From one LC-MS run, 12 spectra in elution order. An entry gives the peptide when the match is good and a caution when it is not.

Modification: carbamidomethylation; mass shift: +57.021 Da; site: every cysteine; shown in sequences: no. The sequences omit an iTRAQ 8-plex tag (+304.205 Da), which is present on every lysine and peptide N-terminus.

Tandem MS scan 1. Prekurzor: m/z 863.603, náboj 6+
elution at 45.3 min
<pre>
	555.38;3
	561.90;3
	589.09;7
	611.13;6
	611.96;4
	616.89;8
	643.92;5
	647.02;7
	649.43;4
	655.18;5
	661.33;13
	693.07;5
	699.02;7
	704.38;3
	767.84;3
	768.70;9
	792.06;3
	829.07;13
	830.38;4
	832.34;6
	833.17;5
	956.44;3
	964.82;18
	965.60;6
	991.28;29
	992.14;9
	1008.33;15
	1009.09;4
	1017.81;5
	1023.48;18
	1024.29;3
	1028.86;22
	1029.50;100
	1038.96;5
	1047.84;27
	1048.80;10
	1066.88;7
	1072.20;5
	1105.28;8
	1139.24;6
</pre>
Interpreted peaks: 1047.84: b21+++
Top hit: KLCSFCEGLVHDEHLQHQGWAAIMANLEDCSTSYQK selected as M+1 0.40 or WIHCFEGVTAIIFCVELSGYDLKLYEDNQTSRM[Oxidation]AESLR selected as M+1 0.15 or KLCSFCEGLVHDEHLQHQGWAAIMAN[Deamidated]LEDCSTSYQK 0.05

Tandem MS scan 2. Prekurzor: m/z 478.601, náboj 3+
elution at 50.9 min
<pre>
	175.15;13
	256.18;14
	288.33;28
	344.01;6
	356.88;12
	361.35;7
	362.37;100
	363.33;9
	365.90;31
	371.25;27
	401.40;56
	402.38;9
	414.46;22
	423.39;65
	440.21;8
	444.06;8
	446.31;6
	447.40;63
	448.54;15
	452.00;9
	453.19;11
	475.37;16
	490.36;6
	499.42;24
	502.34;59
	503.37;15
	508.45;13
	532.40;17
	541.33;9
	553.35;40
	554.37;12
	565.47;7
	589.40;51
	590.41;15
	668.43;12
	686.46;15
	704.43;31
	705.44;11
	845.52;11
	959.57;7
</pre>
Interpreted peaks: 175.15: y1 | 288.33: y2 | 356.88: b5-H2O++ | 362.37: b1 | 363.33: b1 iso1 | 365.90: b5++ | 401.40: y3 | 402.38: y3 iso1 | 414.46: b6-H2O++ | 423.39: b6++ | 447.40: a2 | 452.00: y8++ | 475.37: b2 | 502.34: y4 | 503.37: y4 iso1 | 508.45: b8-H2O++ | 532.40: b3 | 589.40: y5 | 590.41: y5 iso1 | 686.46: y6-H2O | 704.43: y6 | 705.44: y6 iso1 | 845.52: b6 | 959.57: y9
Top hit: GLGT[Dehydrated]DDSTLIR 0.40 or GLGTD[Dehydrated]DSTLIR 0.35 or GLGTDD[Dehydrated]STLIR 0.15
Positional isomers that this scan does not fully resolve.

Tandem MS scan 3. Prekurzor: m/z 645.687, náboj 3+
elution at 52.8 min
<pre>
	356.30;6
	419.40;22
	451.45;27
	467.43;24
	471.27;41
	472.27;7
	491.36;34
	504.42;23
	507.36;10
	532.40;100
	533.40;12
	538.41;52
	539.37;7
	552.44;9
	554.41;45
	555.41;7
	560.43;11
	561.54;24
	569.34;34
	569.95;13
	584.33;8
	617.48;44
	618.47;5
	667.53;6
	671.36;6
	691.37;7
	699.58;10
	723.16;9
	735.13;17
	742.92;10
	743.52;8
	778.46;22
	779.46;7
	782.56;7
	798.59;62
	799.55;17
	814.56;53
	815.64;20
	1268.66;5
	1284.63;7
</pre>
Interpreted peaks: no assignments
Top hit: none found

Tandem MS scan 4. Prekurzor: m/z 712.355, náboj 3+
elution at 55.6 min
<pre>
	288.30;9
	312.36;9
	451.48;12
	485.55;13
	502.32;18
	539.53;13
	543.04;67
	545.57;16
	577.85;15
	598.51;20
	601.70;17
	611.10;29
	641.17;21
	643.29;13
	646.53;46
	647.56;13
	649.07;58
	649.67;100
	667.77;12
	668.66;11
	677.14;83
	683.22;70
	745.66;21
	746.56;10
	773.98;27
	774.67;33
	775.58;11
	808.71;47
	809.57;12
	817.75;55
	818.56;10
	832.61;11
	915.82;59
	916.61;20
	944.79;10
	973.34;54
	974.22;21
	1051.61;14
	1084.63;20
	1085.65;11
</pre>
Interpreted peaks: 485.55: b6++ | 502.32: y5 | 543.04: b7++ | 545.57: b12+++ | 577.85: b13+++ | 611.10: b14+++ | 641.17: b9++ | 646.53: b3 | 647.56: b3 iso1 | 649.07: b15+++ | 745.66: y14++ | 773.98: b11++ | 808.71: b12-H2O++ | 817.75: b12++ | 832.61: b5 | 915.82: b14++ | 973.34: b15++ | 1051.61: y10 | 1084.63: b7 | 1085.65: b7 iso1
Top hit: LLDEGHDPVHESPVDTA 0.99
Modified residues: only the fixed ones
Calculated monoisotopic mass: 2134.0485 Da
Bonds covered: 10 of 16

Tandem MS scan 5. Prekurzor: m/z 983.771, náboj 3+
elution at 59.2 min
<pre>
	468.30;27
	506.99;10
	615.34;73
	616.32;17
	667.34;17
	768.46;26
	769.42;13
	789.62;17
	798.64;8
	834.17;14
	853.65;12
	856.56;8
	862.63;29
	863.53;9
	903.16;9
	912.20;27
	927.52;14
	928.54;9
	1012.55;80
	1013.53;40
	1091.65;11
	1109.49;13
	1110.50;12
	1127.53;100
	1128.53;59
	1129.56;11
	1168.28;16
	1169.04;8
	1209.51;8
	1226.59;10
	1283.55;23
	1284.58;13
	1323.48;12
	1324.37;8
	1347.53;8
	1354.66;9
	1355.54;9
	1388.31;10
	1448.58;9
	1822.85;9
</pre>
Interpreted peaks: 468.30: b1 | 506.99: y9++ | 667.34: y6 | 768.46: y7 | 769.42: y7 iso1 | 789.62: b12-H2O++ | 798.64: b12++ | 834.17: b13++ | 853.65: b14-H2O++ | 862.63: b14++ | 903.16: b15-H2O++ | 912.20: b15++ | 1012.55: y9 | 1013.53: y9 iso1 | 1091.65: b18++ | 1109.49: y10-H2O | 1127.53: y10 | 1128.53: y10 iso1 | 1209.51: y11-NH3 | 1226.59: y11 | 1283.55: y12 | 1284.58: y12 iso1 | 1347.53: b10 | 1354.66: y13 | 1355.54: y13 iso1 | 1388.31: b24++ | 1448.58: b11 | 1822.85: b15
Top hit: YMPGSAGM[Dioxidation]DTTM[Oxidation]AGVDPFTGNSAYR 0.20 or YM[Dioxidation]PGSAGMDTTM[Oxidation]AGVDPFTGNSAYR 0.10 or YM[Dioxidation]P[Oxidation]GSAGMDTTMAGVDPFTGNSAYR 0.10
Positional isomers that this scan does not fully resolve.

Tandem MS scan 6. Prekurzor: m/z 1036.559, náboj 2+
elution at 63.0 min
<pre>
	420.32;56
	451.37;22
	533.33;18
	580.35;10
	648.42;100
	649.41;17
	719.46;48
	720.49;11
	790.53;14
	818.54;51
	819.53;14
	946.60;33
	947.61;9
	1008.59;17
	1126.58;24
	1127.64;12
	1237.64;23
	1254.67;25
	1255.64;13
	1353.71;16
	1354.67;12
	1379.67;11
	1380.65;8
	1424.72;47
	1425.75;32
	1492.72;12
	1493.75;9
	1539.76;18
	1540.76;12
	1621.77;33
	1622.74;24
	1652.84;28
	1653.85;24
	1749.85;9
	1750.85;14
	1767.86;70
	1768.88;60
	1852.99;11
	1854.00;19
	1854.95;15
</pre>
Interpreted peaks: 420.32: b1 | 451.37: y1 | 533.33: b2 | 580.35: y2 | 648.42: b3 | 649.41: b3 iso1 | 719.46: b4 | 720.49: b4 iso1 | 790.53: a5 or y4-NH3 | 818.54: b5 | 819.53: b5 iso1 | 946.60: b6 | 947.61: b6 iso1 | 1008.59: y5-NH3 | 1126.58: y6 | 1127.64: y6 iso1 | 1237.64: y7-NH3 or a8 | 1254.67: y7 | 1255.64: y7 iso1 | 1353.71: y8 | 1354.67: y8 iso1 | 1379.67: b9 | 1380.65: b9 iso1 | 1424.72: y9 | 1425.75: y9 iso1 | 1492.72: b10 | 1493.75: b10 iso1 | 1539.76: y10 | 1540.76: y10 iso1 | 1621.77: b11 | 1622.74: b11 iso1 | 1652.84: y11 | 1653.85: y11 iso1
Top hit: DIDAVQTW[Dioxidation]NLEK 0.90
Modified residues: dioxidation on W8
Calculated monoisotopic mass: 2071.1047 Da
Bonds covered: 9 of 11

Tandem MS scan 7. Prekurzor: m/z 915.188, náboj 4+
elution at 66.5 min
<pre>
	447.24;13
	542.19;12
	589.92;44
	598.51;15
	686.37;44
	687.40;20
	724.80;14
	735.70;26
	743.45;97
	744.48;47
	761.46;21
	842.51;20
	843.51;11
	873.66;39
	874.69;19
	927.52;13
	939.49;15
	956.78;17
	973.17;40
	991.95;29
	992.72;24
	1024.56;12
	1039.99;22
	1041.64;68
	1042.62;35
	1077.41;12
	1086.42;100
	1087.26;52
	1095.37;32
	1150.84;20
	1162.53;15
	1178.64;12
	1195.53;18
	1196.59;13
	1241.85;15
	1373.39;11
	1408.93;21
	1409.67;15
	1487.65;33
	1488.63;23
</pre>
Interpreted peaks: 542.19: y5 | 598.51: b8++ | 686.37: y7 | 687.40: y7 iso1 | 724.80: y23+++ | 743.45: y8 | 744.48: y8 iso1 | 842.51: y9 | 843.51: y9 iso1 | 927.52: b5 | 956.78: b14++ | 973.17: y21++ | 1024.56: b6-NH3 | 1041.64: b6 or b16++ | 1086.42: y23++ | 1150.84: y24++ | 1195.53: b8 | 1196.59: b8 iso1 | 1373.39: b23++ | 1408.93: b24++ | 1487.65: b10 | 1488.63: b10 iso1
Top hit: CFSIDNPGYEPEVVAVHPGGDTVAVGGSD[Dehydrated]GNVR 0.20 or CFSIDNPGYEPEVVAVHPGGDTVAVGGS[Dehydrated]DGNVR 0.10
Positional isomers that this scan does not fully resolve.

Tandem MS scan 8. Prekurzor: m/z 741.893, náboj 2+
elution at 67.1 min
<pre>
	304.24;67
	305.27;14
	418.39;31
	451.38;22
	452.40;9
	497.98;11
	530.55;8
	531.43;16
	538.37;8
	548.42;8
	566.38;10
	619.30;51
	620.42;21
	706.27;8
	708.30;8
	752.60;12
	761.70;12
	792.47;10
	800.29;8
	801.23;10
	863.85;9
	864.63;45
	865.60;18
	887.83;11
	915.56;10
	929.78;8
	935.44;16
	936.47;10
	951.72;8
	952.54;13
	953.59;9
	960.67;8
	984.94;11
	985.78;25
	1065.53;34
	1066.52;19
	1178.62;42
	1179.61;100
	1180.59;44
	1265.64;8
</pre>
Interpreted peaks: 304.24: y2 | 418.39: b1 | 531.43: b2 | 619.30: y5 | 620.42: y5 iso1 | 864.63: b4 | 865.60: b4 iso1 | 935.44: y7-NH3 | 936.47: y7-NH3 iso1 | 951.72: b5 | 952.54: y7 | 953.59: y7 iso1 | 1065.53: y8 | 1066.52: y8 iso1 | 1179.61: b7 | 1180.59: b7 iso1
Top hit: LIW[Dioxidation]DSLDER 0.90
Modified residues: dioxidation on W3
Calculated monoisotopic mass: 1481.7669 Da
Bonds covered: 5 of 8

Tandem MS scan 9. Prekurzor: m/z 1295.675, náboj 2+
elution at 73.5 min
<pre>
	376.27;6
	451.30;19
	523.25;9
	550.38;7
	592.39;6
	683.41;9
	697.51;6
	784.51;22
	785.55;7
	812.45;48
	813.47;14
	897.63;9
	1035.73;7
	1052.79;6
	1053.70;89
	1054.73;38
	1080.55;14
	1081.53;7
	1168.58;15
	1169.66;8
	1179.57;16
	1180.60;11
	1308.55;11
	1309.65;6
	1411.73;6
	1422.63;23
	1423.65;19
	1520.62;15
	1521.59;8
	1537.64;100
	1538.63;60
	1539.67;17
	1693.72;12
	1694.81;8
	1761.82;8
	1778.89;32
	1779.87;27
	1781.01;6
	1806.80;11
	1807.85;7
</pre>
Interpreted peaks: 376.27: b1 | 451.30: y1 | 523.25: b2 | 550.38: y2 | 683.41: b3 | 697.51: y3 | 784.51: y4 | 785.55: y4 iso1 | 812.45: b4 | 813.47: b4 iso1 | 897.63: y5 | 1035.73: y7-H2O | 1053.70: y7 | 1054.73: y7 iso1 | 1080.55: b7 | 1081.53: b7 iso1 | 1168.58: y8 | 1169.66: y8 iso1 | 1179.57: b8 | 1180.60: b8 iso1 | 1308.55: b9 | 1309.65: b9 iso1 | 1411.73: y10 | 1422.63: b10 | 1423.65: b10 iso1 | 1520.62: b11-NH3 | 1521.59: b11-NH3 iso1 | 1537.64: b11 | 1538.63: b11 iso1 | 1693.72: b13 | 1694.81: b13 iso1 | 1761.82: y14-NH3 | 1778.89: y14 | 1779.87: y14 iso1 | 1806.80: b14 | 1807.85: b14 iso1
Top hit: AFCEPGNVENN[Deamidated]GVLSFVK 0.99
Modified residues: deamidation on N11
Calculated monoisotopic mass: 2589.3358 Da
Bonds covered: 14 of 17

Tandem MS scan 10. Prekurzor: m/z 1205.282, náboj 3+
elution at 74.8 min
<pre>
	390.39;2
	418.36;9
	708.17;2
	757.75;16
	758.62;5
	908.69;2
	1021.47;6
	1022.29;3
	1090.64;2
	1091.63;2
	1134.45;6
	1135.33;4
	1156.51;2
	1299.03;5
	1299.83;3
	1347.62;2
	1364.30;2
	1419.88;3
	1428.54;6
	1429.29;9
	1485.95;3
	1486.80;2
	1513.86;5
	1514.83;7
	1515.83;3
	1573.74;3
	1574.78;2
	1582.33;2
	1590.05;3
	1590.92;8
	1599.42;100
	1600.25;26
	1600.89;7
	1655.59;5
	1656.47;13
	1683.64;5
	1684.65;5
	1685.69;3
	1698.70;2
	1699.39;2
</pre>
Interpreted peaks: 418.36: b1 | 708.17: y12++ | 757.75: y13++ | 1090.64: y9 | 1091.63: b16-H2O++ | 1134.45: y20++ | 1347.62: b8 | 1428.54: y24++ | 1485.95: y25++ | 1513.86: y13 | 1573.74: b10 | 1574.78: b10 iso1
Top hit: IPEDEIW[Dioxidation]QPEPESVDVPARPITNTFLER 0.35

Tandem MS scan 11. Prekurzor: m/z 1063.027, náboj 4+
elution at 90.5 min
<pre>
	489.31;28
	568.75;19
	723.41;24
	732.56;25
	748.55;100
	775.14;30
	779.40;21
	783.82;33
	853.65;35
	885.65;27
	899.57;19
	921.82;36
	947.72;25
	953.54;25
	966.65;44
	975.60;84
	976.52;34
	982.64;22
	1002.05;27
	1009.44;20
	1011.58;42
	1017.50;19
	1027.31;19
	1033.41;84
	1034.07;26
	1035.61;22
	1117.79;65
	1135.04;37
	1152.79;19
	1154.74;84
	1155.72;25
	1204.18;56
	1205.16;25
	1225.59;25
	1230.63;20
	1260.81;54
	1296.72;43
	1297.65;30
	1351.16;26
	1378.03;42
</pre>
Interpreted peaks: 489.31: b2 | 853.65: b5 | 947.72: y8 | 1033.41: y19++ | 1117.79: y10 | 1152.79: b20-H2O++ | 1154.74: b8 or y22++ | 1204.18: y23++ | 1225.59: b9 | 1260.81: y24++ | 1296.72: b10 | 1297.65: b10 iso1 | 1378.03: y26++
Top hit: ALCGFTEAAAQAAYLVGVSDPNSQAGQQGLVEPTQFAR with a sodium ion in place of a proton (+21.982 Da); the site is not settled 0.40

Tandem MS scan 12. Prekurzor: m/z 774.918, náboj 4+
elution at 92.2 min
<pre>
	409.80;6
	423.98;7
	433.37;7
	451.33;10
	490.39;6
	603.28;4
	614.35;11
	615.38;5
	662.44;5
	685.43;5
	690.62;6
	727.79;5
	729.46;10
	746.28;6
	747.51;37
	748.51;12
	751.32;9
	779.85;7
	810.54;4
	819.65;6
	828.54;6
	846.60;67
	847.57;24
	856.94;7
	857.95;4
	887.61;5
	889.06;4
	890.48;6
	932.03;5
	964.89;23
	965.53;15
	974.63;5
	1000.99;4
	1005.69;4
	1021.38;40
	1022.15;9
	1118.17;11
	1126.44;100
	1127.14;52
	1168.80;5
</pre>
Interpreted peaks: 451.33: y1 | 490.39: b2 | 614.35: y2 | 615.38: y2 iso1 | 662.44: a4 | 690.62: b4 | 729.46: b5-H2O | 747.51: b5 | 748.51: b5 iso1 | 828.54: b6-H2O | 846.60: b6 | 847.57: b6 iso1 | 890.48: y4 | 964.89: y13++ | 1005.69: y5 | 1021.38: y14++ | 1126.44: y16++ | 1168.80: b19++
Top hit: QGLSGVPILSEEELSLLDEFYK, carrying a sodium ion in place of a proton (+21.982 Da) at an undetermined site 0.90

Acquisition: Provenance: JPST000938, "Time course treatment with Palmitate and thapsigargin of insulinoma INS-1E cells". The sample analysed here came from Rattus rattus. Proteins were proteolysed with trypsin. Spectra from LTQ Orbitrap Velos, fragmentation method CID. Fragments were measured at unit resolution, so match them within 0.5 m/z.